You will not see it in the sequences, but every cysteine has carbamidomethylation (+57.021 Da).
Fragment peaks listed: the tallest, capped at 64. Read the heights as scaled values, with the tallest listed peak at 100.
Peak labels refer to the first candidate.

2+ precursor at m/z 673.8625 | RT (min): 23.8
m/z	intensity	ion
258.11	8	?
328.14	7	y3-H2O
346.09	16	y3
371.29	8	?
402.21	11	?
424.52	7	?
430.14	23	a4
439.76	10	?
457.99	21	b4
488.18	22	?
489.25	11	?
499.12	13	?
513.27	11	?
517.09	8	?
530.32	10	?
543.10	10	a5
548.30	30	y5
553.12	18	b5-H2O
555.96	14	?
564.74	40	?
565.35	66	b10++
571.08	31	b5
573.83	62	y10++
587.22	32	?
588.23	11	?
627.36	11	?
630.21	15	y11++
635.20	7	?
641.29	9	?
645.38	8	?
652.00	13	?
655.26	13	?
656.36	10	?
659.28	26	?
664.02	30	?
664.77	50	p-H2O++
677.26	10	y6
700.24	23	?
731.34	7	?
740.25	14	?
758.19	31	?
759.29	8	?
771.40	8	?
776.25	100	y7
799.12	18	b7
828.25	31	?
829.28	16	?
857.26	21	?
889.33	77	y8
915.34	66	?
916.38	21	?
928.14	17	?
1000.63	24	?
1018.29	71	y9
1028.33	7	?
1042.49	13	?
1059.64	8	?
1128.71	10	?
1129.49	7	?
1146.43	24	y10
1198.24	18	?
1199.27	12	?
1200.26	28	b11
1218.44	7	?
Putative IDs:
#1 SLQELVESDKAK, probability 99%
Mods: none
Elemental formula: C57H99N15O22
Monoisotopic mass: 1345.7089 Da
Cleavages seen: 10 of 11
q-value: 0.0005
Source protein: Mannose-1-phosphate guanylyltransferase (C8U37_10250, A0A2T5IQ47)
Measured neutral mass: 1345.710 Da
Order not fixed by the main ion series: S8-D9

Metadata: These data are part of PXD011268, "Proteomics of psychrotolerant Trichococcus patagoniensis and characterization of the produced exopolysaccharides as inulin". The sample analysed here came from Trichococcus patagoniensis. Sample details: strain: DSM 18806T; material: cells; treatment: growth at 30 °C; extract: French press lysate, in-gel tryptic digest; fraction: gel slice b. Protease for the digest: trypsin. Spectra were acquired by CID fragmentation; the instrument was LTQ Orbitrap. Fragment tolerance: 0.5 m/z.